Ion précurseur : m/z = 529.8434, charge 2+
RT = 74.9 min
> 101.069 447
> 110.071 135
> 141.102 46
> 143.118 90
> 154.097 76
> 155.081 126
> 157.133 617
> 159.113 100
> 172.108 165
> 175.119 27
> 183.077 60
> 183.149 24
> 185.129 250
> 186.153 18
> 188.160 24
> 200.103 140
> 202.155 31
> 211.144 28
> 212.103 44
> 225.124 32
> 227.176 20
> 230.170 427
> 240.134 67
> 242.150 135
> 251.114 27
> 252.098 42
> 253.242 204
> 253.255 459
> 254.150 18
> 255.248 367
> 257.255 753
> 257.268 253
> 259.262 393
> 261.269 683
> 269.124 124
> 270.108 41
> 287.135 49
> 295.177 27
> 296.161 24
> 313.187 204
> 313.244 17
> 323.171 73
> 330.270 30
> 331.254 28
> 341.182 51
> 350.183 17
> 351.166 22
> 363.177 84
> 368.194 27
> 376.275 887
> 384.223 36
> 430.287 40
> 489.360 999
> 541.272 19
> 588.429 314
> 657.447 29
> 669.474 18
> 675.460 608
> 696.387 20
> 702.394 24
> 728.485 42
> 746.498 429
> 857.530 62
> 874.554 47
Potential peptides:
1) ALQASVLK(+229.16)	0.99
Mods: a TMT 6/10/11-plex tag on K8 | Chemical formula: C45[13C]4H88N11[15N]O13 | Calculated mass: 1057.6698 Da | Mass error: +2.3 ppm | Share of listed intensity explained: 52% | Bond coverage: 6 of 7 | Species: Mytilus galloprovincialis | Stretches of unproven order: A1-L2
Assignments: [(489.360, "y_2"), (376.275, "y_1"), (157.133, "a_2"), (675.460, "y_4"), (746.498, "y_5"), (230.170, "tag ion"), (588.429, "y_3"), (185.129, "b_2"), (313.187, "b_3"), (172.108, "int(QA-CO)"), (200.103, "int(QA)"), (242.150, "int(LQ)"), (269.124, "int(QAS-H2O)"), (857.530, "y_6-NH3"), (287.135, "int(QAS)"), (874.554, "y_6"), (728.485, "y_5-H2O"), (384.223, "b_4"), (657.447, "y_4-H2O"), (295.177, "b_3-H2O"), (296.161, "b_3-NH3")]

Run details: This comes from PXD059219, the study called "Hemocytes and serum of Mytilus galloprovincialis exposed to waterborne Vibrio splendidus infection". The sample was obtained from Mytilus galloprovincialis. Experimental condition: run type: fraction series; material: hemocytes; tmt mix: 5 control and 5 Vibrio splendidus infected pools; fraction: high pH fraction 4. Protein digestion was performed with trypsin. The data come from LTQ Orbitrap Elite.